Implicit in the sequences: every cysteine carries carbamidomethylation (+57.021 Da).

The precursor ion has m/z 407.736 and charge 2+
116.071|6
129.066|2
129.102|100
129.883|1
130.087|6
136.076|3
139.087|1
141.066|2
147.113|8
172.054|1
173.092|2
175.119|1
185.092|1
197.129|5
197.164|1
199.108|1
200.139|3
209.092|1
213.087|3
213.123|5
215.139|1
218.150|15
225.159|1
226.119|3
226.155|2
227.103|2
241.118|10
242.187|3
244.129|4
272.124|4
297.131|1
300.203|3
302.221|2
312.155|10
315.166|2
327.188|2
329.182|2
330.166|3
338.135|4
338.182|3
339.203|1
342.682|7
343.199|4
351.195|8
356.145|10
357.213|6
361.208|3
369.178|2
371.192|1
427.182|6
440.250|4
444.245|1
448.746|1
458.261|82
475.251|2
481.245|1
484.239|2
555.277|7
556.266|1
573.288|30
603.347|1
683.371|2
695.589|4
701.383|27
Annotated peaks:
  147.11 y1 +K
  218.15 y2 +A
  361.21 y3 +E[Methyl]
  458.26 y4 +P
  573.29 y5 +D
  701.38 y6 +K
  351.20 y6 2+
  242.19 b2 +IK
  357.21 b3 +D
  129.10 y1-H2O
  130.09 y1-NH3
  200.14 y2-H2O
  343.20 y3-H2O
  440.25 y4-H2O
  555.28 y5-H2O
  556.27 y5-NH3
  683.37 y6-H2O
  342.68 y6-NH3 2+
  225.16 b2-NH3
  339.20 b3-H2O
  185.09 int. DP-CO
  213.09 int. DP
  213.12 int. PE[Methyl]-CO
  241.12 int. PE[Methyl]
  244.13 int. KD
  312.16 int. PE[Methyl]A
  338.14 int. DPE[Methyl]-H2O
  356.15 int. DPE[Methyl]
  427.18 int. DPE[Methyl]A
  484.24 int. KDPE[Methyl]
Match: IKDPE[Methyl]AK, very likely
PTMs: methylation on E5; Measured neutral mass: 813.457 Da; Residues the ladder does not order: none

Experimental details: Enzymatic digestion was performed using trypsin. Tandem mass spectra were obtained on Orbitrap Exploris 240.